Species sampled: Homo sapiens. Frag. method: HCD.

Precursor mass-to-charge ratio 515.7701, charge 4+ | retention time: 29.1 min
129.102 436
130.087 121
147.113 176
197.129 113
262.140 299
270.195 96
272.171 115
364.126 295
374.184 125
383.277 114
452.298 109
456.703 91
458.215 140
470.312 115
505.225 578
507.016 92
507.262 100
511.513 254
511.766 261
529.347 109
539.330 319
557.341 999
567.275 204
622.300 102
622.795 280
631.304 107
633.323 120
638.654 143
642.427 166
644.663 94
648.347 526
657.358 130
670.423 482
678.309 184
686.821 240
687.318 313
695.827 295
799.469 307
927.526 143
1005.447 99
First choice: RIISSIEQKEENKGGEDK (0.99)
Mods: none
Elemental formula: C85H146N26O33
Bonds covered: 13 of 17
Fragment annotation:
mz,ion
147.113,y1
262.140,y2
505.225,y5
633.323,y6
374.184,y7^2+
1005.447,y9
567.275,y10^2+
631.304,y11^2+
695.827,y12^2+
270.195,b2
383.277,b3
470.312,b4
557.341,b5
670.423,b6
799.469,b7
927.526,b8
657.358,b11^2+
638.654,b17^3+
129.102,y1-H2O
130.087,y1-NH3
622.300,y11-H2O^2+
622.795,y11-NH3^2+
686.821,y12-H2O^2+
687.318,y12-NH3^2+
452.298,b4-H2O
539.330,b5-H2O
648.347,b11-H2O^2+
529.347,a5
642.427,a6
511.513,p-NH3^4+
511.766,p-NH3^4+ iso1